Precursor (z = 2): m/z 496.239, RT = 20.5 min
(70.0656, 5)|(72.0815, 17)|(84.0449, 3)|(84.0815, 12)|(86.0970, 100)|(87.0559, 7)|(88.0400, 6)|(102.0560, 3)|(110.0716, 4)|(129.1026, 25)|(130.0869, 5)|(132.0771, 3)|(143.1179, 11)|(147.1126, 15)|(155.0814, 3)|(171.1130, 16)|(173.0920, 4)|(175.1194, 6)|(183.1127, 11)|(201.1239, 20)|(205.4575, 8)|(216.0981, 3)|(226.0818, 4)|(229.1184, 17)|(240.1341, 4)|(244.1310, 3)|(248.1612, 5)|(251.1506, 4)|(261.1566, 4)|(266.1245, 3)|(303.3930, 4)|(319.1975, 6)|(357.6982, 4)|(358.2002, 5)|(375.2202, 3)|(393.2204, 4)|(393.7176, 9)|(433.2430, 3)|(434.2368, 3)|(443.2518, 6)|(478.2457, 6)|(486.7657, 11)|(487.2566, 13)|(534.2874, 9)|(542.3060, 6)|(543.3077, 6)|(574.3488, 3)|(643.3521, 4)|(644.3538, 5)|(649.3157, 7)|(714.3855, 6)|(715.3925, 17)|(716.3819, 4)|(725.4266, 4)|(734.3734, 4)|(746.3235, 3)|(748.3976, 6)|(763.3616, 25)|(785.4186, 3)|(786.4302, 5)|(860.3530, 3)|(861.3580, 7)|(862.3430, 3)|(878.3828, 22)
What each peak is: 84.0815 is K-NH3 immonium; 86.0970 is L/I immonium; 87.0559 is N immonium; 88.0400 is D immonium; 129.1026 is y1-H2O; 130.0869 is y1-NH3; 147.1126 is y1; 155.0814 is int(AT-H2O); 173.0920 is int(AT); 201.1239 is a2; 216.0981 is int(TN); 229.1184 is b2; 248.1612 is y2; 319.1975 is y3; 433.2430 is y4; 534.2874 is y5; 649.3157 is y6; 746.3235 is y7-NH3; 763.3616 is y7; 861.3580 is y8-NH3; 878.3828 is y8
Sequences that fit:
#1 LDNDTNATK, 99%
Modifications: none
Molecular formula: C39H66N12O18
Bonds covered: 8 of 8
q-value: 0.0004
Source protein: Formin-binding protein 1-like (FNBP1L, Q5T0N5)
Protein positions: 157-165
Species: Homo sapiens
Residues whose order the peaks leave open: none

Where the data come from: Sampled organism(s): Homo sapiens. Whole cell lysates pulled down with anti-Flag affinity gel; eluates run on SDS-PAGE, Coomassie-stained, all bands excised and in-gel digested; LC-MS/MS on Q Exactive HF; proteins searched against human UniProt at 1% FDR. Experimental condition: material: cells; extract: anti-Flag immunoprecipitation. The proteins were cleaved with trypsin. The spectra come from Q Exactive HF, and fragmentation was by HCD.